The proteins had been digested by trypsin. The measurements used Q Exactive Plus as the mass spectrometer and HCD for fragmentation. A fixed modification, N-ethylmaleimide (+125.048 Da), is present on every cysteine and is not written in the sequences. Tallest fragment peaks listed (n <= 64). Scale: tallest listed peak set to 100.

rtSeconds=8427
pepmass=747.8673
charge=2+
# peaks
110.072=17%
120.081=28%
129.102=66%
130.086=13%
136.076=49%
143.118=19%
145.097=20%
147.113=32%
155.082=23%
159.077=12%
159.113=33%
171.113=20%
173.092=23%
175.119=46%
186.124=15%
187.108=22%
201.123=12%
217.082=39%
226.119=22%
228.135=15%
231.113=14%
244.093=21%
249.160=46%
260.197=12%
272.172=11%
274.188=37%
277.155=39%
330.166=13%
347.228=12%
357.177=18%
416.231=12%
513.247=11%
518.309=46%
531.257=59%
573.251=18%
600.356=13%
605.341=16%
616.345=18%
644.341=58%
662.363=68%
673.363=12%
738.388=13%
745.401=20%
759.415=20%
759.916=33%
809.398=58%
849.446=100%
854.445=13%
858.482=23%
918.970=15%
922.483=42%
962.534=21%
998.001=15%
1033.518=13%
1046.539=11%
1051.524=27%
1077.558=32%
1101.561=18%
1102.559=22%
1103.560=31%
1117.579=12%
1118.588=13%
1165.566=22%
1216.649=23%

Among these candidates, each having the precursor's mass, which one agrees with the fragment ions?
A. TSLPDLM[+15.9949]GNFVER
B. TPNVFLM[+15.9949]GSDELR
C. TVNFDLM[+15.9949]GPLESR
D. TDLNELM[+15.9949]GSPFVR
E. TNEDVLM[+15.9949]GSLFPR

Pick D, TDLNELM[+15.9949]GSPFVR.

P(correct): 99%
Matched peaks:
120.081 imm F
175.119 y1
217.082 b2
274.188 y2
330.166 b3
357.177 int LNE
518.309 y4
573.251 b5
605.341 y5
662.363 y6
745.401 y7-CH4SO
809.398 y7
858.482 y8-CH4SO
922.483 y8
1033.518 y9-H2O
1051.524 y9
1165.566 y10